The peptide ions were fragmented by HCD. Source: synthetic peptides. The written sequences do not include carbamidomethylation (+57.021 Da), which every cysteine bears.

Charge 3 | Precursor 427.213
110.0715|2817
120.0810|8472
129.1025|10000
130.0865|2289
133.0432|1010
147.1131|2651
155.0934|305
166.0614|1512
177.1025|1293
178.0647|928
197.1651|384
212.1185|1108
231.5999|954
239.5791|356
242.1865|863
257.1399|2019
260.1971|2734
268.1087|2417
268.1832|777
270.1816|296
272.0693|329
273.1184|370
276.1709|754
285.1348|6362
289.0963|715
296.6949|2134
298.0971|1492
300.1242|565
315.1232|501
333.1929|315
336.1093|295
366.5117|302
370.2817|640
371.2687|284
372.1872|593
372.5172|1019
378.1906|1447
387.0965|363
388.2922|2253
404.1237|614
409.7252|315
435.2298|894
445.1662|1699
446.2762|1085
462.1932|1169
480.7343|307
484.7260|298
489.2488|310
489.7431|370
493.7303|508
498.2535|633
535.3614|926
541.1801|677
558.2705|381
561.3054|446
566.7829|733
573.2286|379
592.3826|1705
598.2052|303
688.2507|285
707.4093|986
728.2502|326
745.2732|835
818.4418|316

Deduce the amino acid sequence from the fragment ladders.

The precursor ion (m/z 427.213, charge 3+) has a neutral mass of 1278.617 Da.

The y series goes from the C-terminus, and its starting value is water plus a proton (19.018):
y1 147.1131: +128.0953 = K
y2 260.1971: +113.0840 = L/I
y3 388.2922: +128.0951 = K
y4 535.3614: +147.0692 = F
y5 592.3826: +57.0212 = G
y6 707.4093: +115.0267 = D
Remainder from the last y ion to MH+: 572.22 = a gap of unknown composition

The b series goes from the N-terminus, and its starting value is a proton (1.007):
b2 285.1348: +284.1275 = tentatively F + H, order unknown
b3 445.1662: +160.0314 = C(+57.02)
b4 573.2286: +128.0624 = Q
b5 688.2507: +115.0221 = D
b6 745.2732: +57.0225 = G

These steps get as far as [gap 284.1275]CQDGFKLK, leaving the gaps open. Each L may be isoleucine.

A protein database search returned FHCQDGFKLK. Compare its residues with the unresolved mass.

- FH: calculated 284.127, observed 284.1275
Calculated mass 1278.618 Da; observed 1278.617 Da.

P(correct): 99%
Annotated peaks: 147.1131 [y(1) +K]; 260.1971 [y(2) +L]; 388.2922 [y(3) +K]; 535.3614 [y(4) +F]; 268.1832 [y(4)++]; 592.3826 [y(5) +G]; 296.6949 [y(5)++]; 707.4093 [y(6) +D]; 498.2535 [y(8)++ +CQ]; 566.7829 [y(9)++ +H]; 378.1906 [y(9)+++]; 285.1348 [b(2) +FH]; 445.1662 [b(3) +C]; 573.2286 [b(4) +Q]; 688.2507 [b(5) +D]; 745.2732 [b(6) +G]; 129.1025 [y(1)-H2O]; 130.0865 [y(1)-NH3]; 242.1865 [y(2)-H2O]; 370.2817 [y(3)-H2O]; 371.2687 [y(3)-NH3]; 818.4418 [y(7)-NH3]; 409.7252 [y(7)-NH3++]; 489.2488 [y(8)-H2O++]; 489.7431 [y(8)-NH3++]; 558.2705 [y(9)-NH3++]; 728.2502 [b(6)-NH3]; 257.1399 [a(2)]; 276.1709 [FK internal]; 289.0963 [CQ internal]; 298.0971 [HC internal]; 333.1929 [GFK internal]; 404.1237 [CQD internal]; 446.2762 [GFKL internal]; 541.1801 [HCQD internal]; 110.0715 [imm H]; 120.0810 [imm F]; 133.0432 [imm C(cam)]